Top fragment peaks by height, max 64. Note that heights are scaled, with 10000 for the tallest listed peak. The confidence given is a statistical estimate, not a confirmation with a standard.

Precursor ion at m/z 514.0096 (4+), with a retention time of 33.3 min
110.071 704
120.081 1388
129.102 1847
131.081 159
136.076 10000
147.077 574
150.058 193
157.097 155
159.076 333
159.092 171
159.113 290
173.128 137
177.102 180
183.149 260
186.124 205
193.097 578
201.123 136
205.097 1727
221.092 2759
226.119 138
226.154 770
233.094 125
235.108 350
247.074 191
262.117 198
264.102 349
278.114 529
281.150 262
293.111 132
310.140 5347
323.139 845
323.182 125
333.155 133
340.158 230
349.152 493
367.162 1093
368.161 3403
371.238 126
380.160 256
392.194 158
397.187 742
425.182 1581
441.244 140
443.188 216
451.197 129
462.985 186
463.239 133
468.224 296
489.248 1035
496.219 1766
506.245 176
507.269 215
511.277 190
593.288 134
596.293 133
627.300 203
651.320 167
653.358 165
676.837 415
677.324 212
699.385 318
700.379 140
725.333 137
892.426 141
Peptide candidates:
1. TGVEDKESWHGKPLPKNM (prob. 0.90)
Modified residues: none; Chemical formula: C90H141N25O28S; Theoretical neutral mass: 2052.0099 Da; Mass error: -0.3 ppm; Share of listed intensity explained: 9%; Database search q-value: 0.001; Species: Homo sapiens
Interpreted peaks:
110.071 immonium H
131.081 a2
150.058 y1
159.076 b2
159.092 immonium W
247.074 y2-17
264.102 y2
392.194 y3
489.248 y4
511.277 y9^2
651.320 y17^3
699.385 y6

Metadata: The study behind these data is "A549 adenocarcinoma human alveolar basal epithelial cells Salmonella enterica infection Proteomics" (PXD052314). The study's record names Escherichia coli and Homo sapiens. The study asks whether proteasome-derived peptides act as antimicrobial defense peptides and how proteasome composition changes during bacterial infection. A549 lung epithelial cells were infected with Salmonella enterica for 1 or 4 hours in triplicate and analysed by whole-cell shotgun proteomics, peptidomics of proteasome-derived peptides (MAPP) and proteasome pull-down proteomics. The sample: strain: A549; material: cells. These are peptides measured without any protease digest. MS instrument: Orbitrap Exploris 480 | fragmentation: HCD.